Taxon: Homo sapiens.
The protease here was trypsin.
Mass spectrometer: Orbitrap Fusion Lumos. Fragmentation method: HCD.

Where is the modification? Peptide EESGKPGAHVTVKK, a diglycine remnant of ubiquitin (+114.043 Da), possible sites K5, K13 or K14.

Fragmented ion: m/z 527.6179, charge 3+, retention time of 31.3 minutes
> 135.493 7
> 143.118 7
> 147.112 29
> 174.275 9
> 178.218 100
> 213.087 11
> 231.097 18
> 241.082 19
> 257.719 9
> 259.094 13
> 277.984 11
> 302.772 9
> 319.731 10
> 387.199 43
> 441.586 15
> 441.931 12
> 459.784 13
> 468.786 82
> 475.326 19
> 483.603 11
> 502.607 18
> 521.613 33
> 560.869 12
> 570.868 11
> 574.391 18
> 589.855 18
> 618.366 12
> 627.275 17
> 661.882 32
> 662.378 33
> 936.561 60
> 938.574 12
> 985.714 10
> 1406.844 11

What is seen for y(9)++ at 468.786, y(4) at 475.326 and y(9) at 936.561 fits K5 and does not fit K13. y(1) at 147.112, y(9)++ at 468.786 and y(9) at 936.561 can be explained by K5 but not by K14. It sits on K5: EESGK[+114.0429]PGAHVTVKK.

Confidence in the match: firm
Peak annotations: y(1) (147.112), a(2) (231.097), b(2)-H2O (241.082), b(2) (259.094), SGK[+114.0429] internal (387.199), y(9)-H2O++ (459.784), y(9)++ (468.786), y(4) (475.326), precursor-H2O+++ (521.613), y(5) (574.391), y(10)++ (589.855), y(11)++ (618.366), b(5)-H2O (627.275), y(12)++ (661.882), y(12)++ 13C (662.378), y(9) (936.561)